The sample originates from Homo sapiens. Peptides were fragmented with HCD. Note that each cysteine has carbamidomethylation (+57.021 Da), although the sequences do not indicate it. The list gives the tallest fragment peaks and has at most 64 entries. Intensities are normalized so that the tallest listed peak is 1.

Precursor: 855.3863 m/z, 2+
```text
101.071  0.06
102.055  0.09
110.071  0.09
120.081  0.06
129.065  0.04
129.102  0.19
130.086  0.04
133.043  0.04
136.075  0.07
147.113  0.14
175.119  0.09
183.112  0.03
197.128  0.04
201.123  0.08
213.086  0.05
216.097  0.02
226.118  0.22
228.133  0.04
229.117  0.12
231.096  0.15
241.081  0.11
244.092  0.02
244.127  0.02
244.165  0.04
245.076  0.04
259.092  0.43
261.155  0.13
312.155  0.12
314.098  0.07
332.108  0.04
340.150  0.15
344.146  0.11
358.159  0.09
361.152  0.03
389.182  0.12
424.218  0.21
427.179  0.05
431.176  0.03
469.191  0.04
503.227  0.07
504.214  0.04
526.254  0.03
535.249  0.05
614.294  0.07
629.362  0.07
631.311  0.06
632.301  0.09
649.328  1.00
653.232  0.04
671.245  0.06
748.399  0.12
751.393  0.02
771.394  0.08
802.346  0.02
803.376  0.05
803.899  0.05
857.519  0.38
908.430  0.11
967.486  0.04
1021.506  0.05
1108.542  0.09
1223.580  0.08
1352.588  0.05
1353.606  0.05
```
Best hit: EEVEDSLCVPQYNK
Conf.: very strong
Also possible: nothing close
Modified residues: only the fixed ones
Chemical formula: C72H112N18O28S
Mass error: -2.0 ppm
Matched intensity: 73%
Cleavages seen: 11 of 13
Protein match: Acetoacetyl-CoA synthetase (AACS, Q86V21)
What each peak is: immonium Q (101.071); a1+ (102.055); y1-H2O+ (129.102); y1-NH3+ (130.086); immonium C(cam) (133.043); immonium Y (136.075); y1+ (147.113); internal SL-H2O (183.112); internal VP (197.128); internal SL (201.123); internal PQ (226.118); internal EV (229.117); a2+ (231.096); b2-H2O+ (241.081); y2-NH3+ (244.127); internal ED (245.076); b2+ (259.092); y2+ (261.155); internal EDS-H2O (314.098); internal EDS (332.108); b3-H2O+ (340.150); internal VED (344.146); b3+ (358.159); internal SLC (361.152); internal PQY (389.182); y3+ (424.218); internal VEDS (431.176); b4-H2O+ (469.191); y4-NH3+ (535.249); y5-NH3+ (632.301); y5+ (649.328); b6-H2O+ (671.245); y6+ (748.399); b7+ (802.346); y7+ (908.430); y8+ (1021.506); y9+ (1108.542); y10+ (1223.580)